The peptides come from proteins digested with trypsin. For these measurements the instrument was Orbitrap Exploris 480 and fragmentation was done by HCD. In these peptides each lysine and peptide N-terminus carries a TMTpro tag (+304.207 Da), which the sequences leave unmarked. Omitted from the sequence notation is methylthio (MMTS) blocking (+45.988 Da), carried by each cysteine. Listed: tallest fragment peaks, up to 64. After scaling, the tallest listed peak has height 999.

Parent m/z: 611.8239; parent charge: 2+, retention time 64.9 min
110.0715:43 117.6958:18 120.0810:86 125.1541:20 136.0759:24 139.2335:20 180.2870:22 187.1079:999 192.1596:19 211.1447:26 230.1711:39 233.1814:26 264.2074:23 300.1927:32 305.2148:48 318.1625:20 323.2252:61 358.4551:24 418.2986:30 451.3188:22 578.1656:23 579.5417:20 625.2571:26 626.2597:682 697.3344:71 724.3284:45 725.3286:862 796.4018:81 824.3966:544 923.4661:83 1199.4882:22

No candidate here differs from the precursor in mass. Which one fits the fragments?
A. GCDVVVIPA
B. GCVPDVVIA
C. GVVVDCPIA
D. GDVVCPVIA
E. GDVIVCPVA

Option A: GCDVVVIPA.

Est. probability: 98%
Fragment annotation: 187.1079 [y2]; 725.3286 [b4]; 626.2597 [b3]; 824.3966 [b5]; 923.4661 [b6]; 796.4018 [a5]; 697.3344 [a4]; 305.2148 [cleaved tag]; 300.1927 [y3]; 211.1447 [IP internal]